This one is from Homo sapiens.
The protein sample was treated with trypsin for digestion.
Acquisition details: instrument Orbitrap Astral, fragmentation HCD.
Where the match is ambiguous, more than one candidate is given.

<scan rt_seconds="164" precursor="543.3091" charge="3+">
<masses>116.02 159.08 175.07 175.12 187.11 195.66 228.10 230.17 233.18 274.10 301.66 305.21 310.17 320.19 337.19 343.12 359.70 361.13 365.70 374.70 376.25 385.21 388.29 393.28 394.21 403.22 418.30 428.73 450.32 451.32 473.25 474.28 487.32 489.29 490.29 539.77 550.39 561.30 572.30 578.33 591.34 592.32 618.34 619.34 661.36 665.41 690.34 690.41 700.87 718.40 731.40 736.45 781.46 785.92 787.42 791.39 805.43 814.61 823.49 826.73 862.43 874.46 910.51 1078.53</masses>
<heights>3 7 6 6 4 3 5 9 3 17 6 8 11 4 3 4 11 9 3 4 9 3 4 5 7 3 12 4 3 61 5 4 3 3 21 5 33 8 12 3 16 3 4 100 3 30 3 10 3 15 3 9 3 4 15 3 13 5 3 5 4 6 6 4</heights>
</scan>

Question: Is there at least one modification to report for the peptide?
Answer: Yes. Present: a TMTpro tag on the N-terminus and a TMTpro tag on K10.

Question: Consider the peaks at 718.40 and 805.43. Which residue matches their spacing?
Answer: Taking the difference yields 87.03, in agreement with serine (S), residue mass 87.03.

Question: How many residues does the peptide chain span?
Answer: Residues: 10.

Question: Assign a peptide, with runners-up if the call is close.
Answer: [TMTpro]-ANEVSSADVK[TMTpro] (0.99)

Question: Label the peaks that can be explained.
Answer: 451.32 = y1; 550.39 = y2; 665.41 = y3; 736.45 = y4; 823.49 = y5; 910.51 = y6; 376.25 = b1; 490.29 = b2; 619.34 = b3; 718.40 = b4; 805.43 = b5; 1078.53 = b8; 561.30 = y8-NH3^2; 787.42 = b5-H2O; 874.46 = b6-H2O; 591.34 = a3; 690.41 = a4; 159.08 = SA internal; 175.07 = SS internal; 187.11 = VS internal; 274.10 = SAD internal; 361.13 = SSAD internal; 305.21 = tag ion

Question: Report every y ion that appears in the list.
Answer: y1, y2, y3, y4, y5 and y6.

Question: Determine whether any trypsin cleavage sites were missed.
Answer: No, none.

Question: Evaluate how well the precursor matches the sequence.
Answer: Referenced to the computed m/z of 543.3097, the error is -1.2 ppm.

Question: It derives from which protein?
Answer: Limbic system-associated membrane protein (LSAMP, Q13449), residues 200 to 209.